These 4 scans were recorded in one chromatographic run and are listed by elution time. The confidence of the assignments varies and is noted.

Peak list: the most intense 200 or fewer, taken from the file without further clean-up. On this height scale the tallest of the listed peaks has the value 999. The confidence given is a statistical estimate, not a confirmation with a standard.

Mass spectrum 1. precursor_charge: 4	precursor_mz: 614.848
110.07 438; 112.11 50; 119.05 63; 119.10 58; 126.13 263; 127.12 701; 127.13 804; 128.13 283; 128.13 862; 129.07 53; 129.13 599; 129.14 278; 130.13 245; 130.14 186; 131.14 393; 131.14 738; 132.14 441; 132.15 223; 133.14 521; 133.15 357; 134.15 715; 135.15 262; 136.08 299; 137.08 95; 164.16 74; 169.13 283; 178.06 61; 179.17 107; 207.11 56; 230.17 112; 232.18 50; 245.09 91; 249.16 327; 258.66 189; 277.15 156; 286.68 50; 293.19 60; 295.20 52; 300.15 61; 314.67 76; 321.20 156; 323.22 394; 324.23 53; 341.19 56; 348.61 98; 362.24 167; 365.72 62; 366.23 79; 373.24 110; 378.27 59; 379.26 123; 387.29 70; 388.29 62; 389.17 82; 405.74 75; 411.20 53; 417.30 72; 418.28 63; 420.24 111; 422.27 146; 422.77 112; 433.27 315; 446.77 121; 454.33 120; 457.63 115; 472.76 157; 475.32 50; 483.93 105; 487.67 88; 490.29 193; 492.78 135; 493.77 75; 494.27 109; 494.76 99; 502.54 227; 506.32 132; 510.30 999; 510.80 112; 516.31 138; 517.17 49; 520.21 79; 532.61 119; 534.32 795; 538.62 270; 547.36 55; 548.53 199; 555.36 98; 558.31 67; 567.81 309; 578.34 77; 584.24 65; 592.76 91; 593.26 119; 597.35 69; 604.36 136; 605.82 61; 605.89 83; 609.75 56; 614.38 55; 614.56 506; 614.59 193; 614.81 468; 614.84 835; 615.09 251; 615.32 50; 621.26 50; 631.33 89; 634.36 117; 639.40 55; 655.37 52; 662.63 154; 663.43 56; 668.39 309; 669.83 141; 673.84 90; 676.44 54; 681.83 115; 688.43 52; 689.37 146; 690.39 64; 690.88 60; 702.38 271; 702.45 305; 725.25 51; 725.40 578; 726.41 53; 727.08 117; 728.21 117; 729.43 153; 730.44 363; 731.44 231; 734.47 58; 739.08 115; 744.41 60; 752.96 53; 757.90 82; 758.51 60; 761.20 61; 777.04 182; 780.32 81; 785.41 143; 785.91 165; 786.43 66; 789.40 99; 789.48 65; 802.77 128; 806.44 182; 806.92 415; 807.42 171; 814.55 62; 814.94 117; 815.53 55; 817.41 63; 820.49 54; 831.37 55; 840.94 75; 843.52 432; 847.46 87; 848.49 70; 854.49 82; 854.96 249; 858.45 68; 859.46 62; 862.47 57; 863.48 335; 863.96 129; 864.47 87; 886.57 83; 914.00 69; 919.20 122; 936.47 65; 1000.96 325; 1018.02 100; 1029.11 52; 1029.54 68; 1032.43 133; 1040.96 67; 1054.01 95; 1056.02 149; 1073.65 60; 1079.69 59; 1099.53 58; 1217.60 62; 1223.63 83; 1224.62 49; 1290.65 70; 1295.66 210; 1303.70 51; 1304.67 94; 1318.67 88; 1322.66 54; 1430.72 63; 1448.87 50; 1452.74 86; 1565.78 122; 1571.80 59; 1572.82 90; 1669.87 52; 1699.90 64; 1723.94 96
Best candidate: (tmtpro)-QTPVLYAMLDHSRSTK(tmtpro) isolated at M+1 [0.85]
Cleavages seen: 8 of 15 | Taxon: Homo sapiens
Fragment annotation:
* 110.07 = immonium H
* 126.13 = tag reporter
* 127.12 = tag reporter
* 127.13 = tag reporter
* 128.13 = tag reporter
* 128.13 = tag reporter
* 129.13 = tag reporter
* 129.14 = tag reporter
* 130.13 = tag reporter
* 130.14 = tag reporter
* 131.14 = tag reporter
* 131.14 = tag reporter
* 132.14 = tag reporter
* 132.15 = tag reporter
* 133.14 = tag reporter
* 133.15 = tag reporter
* 134.15 = tag reporter
* 135.15 = tag reporter
* 136.08 = immonium Y
* 433.27 = b1
* 483.93 = y10+++
* 506.32 = a2
* 510.30 = y6++
* 516.31 = b2-H2O
* 534.32 = b2
* 567.81 = y7++
* 614.59 = p++++
* 614.84 = p++++ iso1
* 615.09 = p++++ iso2
* 639.40 = y3
* 702.45 = a4
* 725.40 = y10++
* 730.44 = b4
* 731.44 = b4 iso1
* 806.92 = y11++
* 807.42 = y11++ iso1
* 815.53 = a5
* 843.52 = b5
* 854.96 = y12-NH3++

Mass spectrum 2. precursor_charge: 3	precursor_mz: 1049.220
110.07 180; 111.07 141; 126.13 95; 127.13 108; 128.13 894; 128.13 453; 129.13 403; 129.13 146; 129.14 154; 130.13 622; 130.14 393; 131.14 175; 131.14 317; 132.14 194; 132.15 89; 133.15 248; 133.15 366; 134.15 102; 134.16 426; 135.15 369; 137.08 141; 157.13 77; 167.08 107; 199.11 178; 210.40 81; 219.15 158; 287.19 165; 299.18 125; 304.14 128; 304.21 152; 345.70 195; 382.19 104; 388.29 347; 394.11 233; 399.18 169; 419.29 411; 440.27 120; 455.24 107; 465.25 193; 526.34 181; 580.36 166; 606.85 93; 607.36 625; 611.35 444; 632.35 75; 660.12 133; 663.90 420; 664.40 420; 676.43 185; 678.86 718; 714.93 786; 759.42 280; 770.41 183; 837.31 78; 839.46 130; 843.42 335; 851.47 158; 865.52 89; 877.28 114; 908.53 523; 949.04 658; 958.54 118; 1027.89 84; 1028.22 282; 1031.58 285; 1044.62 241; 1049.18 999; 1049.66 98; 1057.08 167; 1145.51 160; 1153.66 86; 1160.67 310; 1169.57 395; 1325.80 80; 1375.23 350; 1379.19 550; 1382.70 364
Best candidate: (tmtpro)-C(cam)FK(tmtpro)PALPYLDVDM(ox)MDIC(cam)K(tmtpro) isolated at M+1 [0.30] or (tmtpro)-C(cam)FK(tmtpro)PALPYLDVDMM(ox)DIC(cam)K(tmtpro) isolated at M+1 [0.25]
Positional isomers that this scan does not fully resolve.
Fragment annotation (best match):
* 126.13 = tag reporter
* 127.13 = tag reporter
* 128.13 = tag reporter
* 128.13 = tag reporter
* 129.13 = tag reporter
* 129.13 = tag reporter
* 129.14 = tag reporter
* 130.13 = tag reporter
* 130.14 = tag reporter
* 131.14 = tag reporter
* 131.14 = tag reporter
* 132.14 = tag reporter
* 132.15 = tag reporter
* 133.15 = tag reporter
* 133.15 = tag reporter
* 134.15 = tag reporter
* 134.16 = tag reporter
* 135.15 = tag reporter
* 465.25 = b1
* 606.85 = b5++
* 607.36 = b5++ iso1
* 611.35 = y2
* 839.46 = y4
* 1044.62 = b3
* 1325.80 = b6

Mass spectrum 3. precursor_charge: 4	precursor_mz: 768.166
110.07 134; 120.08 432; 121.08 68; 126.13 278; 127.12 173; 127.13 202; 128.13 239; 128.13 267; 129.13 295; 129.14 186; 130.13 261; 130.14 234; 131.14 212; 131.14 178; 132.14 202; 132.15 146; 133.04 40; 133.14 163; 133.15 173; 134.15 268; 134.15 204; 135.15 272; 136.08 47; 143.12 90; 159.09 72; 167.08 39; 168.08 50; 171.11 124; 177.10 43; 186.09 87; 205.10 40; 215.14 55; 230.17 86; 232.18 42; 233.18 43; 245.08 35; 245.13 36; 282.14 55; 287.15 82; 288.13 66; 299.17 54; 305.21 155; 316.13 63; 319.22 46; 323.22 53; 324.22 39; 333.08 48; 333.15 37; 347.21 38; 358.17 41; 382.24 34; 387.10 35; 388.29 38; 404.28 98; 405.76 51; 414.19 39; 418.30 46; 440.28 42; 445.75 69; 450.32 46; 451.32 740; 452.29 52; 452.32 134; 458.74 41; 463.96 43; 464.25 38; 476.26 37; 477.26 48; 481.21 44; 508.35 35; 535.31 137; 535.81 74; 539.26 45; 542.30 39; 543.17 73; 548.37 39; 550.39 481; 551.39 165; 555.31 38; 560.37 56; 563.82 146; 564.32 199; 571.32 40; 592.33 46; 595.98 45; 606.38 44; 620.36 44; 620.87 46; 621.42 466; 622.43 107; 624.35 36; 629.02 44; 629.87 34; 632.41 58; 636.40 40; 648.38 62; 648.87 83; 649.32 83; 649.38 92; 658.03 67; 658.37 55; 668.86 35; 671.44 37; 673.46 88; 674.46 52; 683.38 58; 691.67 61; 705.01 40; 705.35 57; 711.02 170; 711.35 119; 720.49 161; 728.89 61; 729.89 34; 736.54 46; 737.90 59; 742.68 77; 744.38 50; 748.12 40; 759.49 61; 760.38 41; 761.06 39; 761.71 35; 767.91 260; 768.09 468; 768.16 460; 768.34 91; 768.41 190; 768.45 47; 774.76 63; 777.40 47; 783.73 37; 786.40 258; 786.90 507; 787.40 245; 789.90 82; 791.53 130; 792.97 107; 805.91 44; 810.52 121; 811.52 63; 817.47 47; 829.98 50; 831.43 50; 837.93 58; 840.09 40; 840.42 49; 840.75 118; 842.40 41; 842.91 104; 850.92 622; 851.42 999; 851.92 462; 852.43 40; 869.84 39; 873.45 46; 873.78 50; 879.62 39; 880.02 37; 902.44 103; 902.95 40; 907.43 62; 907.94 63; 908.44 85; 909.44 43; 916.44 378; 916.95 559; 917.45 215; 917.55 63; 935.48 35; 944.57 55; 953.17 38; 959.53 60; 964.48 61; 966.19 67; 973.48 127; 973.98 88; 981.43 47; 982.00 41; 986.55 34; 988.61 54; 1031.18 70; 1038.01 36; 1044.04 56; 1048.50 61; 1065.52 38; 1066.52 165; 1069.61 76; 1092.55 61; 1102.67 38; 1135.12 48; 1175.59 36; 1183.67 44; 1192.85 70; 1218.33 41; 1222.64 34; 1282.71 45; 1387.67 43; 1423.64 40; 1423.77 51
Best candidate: (tmtpro)-VVGIHMQGLGC(cam)DEMLQGFAVAVK(tmtpro) isolated at M+2 [0.99]
Cleavages seen: 18 of 22 | Taxon: Homo sapiens
Fragment annotation:
* 110.07 = immonium H
* 120.08 = immonium F
* 121.08 = immonium F iso1
* 126.13 = tag reporter
* 127.12 = tag reporter
* 127.13 = tag reporter
* 128.13 = tag reporter
* 128.13 = tag reporter
* 129.13 = tag reporter
* 129.14 = tag reporter
* 130.13 = tag reporter
* 130.14 = tag reporter
* 131.14 = tag reporter
* 131.14 = tag reporter
* 132.14 = tag reporter
* 132.15 = tag reporter
* 133.04 = immonium C(cam)
* 133.14 = tag reporter
* 133.15 = tag reporter
* 134.15 = tag reporter
* 134.15 = tag reporter
* 135.15 = tag reporter
* 143.12 = int GI-CO
* 171.11 = int GI
* 186.09 = int QG
* 205.10 = int GF
* 245.08 = int DE
* 299.17 = int QGL
* 305.21 = whole tag
* 333.08 = int GC(cam)D
* 333.15 = int QGF
* 404.28 = b1
* 405.76 = b5++
* 451.32 = y1
* 452.32 = y1 iso1
* 535.31 = b7++
* 535.81 = b7++ iso1
* 550.39 = y2
* 551.39 = y2 iso1
* 555.31 = b8-NH3++
* 560.37 = b3
* 563.82 = b8++
* 564.32 = b8++ iso1
* 620.36 = b9++
* 620.87 = b9++ iso1
* 621.42 = y3
* 622.43 = y3 iso1
* 648.87 = b10++
* 649.38 = b10++ iso1
* 673.46 = b4
* 674.46 = b4 iso1
* 720.49 = y4
* 728.89 = b11++
* 777.40 = b12-H2O++
* 786.40 = b12++
* 786.90 = b12++ iso1
* 787.40 = b12++ iso2
* 791.53 = y5
* 810.52 = b5
* 811.52 = b5 iso1
* 842.40 = b13-NH3++
* 842.91 = b13-NH3++ iso1
* 850.92 = b13++
* 851.42 = b13++ iso1
* 851.92 = b13++ iso2
* 907.43 = b14-H2O++
* 907.94 = b14-H2O++ iso1
* 908.44 = b14-H2O++ iso2
* 916.44 = b14++
* 916.95 = b14++ iso1
* 917.45 = b14++ iso2
* 964.48 = b15-NH3++
* 1065.52 = b17++
* 1069.61 = b7

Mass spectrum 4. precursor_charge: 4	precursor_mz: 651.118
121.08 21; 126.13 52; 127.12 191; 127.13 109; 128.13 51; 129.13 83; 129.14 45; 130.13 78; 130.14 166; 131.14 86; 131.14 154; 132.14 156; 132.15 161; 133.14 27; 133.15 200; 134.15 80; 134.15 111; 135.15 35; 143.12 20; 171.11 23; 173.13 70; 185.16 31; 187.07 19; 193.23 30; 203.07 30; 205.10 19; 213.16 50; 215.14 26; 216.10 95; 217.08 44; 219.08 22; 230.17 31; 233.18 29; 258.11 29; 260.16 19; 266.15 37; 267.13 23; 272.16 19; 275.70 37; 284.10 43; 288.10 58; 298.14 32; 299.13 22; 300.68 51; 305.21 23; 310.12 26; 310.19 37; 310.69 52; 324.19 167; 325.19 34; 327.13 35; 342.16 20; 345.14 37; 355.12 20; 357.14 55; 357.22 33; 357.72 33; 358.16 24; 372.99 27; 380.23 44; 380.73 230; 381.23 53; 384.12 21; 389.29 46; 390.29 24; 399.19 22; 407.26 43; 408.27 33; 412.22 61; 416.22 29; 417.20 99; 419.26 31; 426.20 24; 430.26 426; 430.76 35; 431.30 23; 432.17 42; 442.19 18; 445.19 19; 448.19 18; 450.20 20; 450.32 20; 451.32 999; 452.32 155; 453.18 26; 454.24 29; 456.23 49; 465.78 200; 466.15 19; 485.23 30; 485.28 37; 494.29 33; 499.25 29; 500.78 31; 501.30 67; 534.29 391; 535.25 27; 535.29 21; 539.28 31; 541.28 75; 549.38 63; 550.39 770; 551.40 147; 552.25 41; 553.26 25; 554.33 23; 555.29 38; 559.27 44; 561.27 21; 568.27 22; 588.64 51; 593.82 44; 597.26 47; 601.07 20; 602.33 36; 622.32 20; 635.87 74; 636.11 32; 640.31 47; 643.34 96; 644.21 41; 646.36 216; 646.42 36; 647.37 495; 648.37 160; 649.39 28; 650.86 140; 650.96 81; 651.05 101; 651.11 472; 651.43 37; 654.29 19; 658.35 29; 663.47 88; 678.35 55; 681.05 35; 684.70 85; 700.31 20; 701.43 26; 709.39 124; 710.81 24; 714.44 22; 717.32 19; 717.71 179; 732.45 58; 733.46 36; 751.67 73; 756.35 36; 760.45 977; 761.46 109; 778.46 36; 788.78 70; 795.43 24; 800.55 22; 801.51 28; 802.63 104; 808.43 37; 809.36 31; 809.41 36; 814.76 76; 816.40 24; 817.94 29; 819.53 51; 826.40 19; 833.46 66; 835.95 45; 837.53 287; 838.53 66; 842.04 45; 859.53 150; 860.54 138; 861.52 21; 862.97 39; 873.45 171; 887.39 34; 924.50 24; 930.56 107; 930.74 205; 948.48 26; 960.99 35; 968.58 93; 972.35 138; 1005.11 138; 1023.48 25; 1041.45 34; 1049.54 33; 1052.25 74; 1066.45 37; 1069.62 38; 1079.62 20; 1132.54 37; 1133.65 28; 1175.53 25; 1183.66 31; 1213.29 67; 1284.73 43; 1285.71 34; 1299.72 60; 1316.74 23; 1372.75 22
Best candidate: (tmtpro)-NDLLVAADSITNTMSSLVK(tmtpro) isolated at M+1 [0.99]
Cleavages seen: 14 of 18
Fragment annotation:
* 126.13 = tag reporter
* 127.12 = tag reporter
* 127.13 = tag reporter
* 128.13 = tag reporter
* 129.13 = tag reporter
* 129.14 = tag reporter
* 130.13 = tag reporter
* 130.14 = tag reporter
* 131.14 = tag reporter
* 131.14 = tag reporter
* 132.14 = tag reporter
* 132.15 = tag reporter
* 133.14 = tag reporter
* 133.15 = tag reporter
* 134.15 = tag reporter
* 134.15 = tag reporter
* 135.15 = tag reporter
* 143.12 = int VA-CO
* 171.11 = int VA
* 185.16 = int LV-CO
* 203.07 = int DS
* 213.16 = int LV
* 215.14 = int IT
* 216.10 = int TN
* 219.08 = int MS
* 258.11 = int AAD
* 275.70 = y2++
* 305.21 = whole tag
* 345.14 = int AADS
* 417.20 = int DSIT
* 419.26 = b1
* 448.19 = int TNTM
* 451.32 = y1
* 452.32 = y1 iso1
* 534.29 = b2
* 535.29 = b2 iso1
* 550.39 = y2
* 646.36 = p-H2O++++
* 647.37 = b3
* 648.37 = b3 iso1
* 663.47 = y3
* 732.45 = a4
* 733.46 = a4 iso1
* 760.45 = b4
* 761.46 = b4 iso1
* 819.53 = y5-H2O
* 835.95 = y13++
* 837.53 = y5
* 838.53 = y5 iso1
* 859.53 = b5
* 860.54 = b5 iso1
* 862.97 = y14-NH3++
* 930.56 = b6
* 968.58 = y6
* 1069.62 = y7
* 1183.66 = y8
* 1284.73 = y9
* 1299.72 = b10-NH3
* 1316.74 = b10

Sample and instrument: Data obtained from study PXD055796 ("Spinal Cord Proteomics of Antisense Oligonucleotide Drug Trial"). Taxonomy: Homo sapiens. Sample details: run type: fraction series; material: spinal cord tissue; extract: high-pH reversed-phase peptide fraction; fraction: 23. The protein sample was treated with trypsin for digestion. Tandem mass spectra were obtained on Orbitrap Astral by means of HCD fragmentation.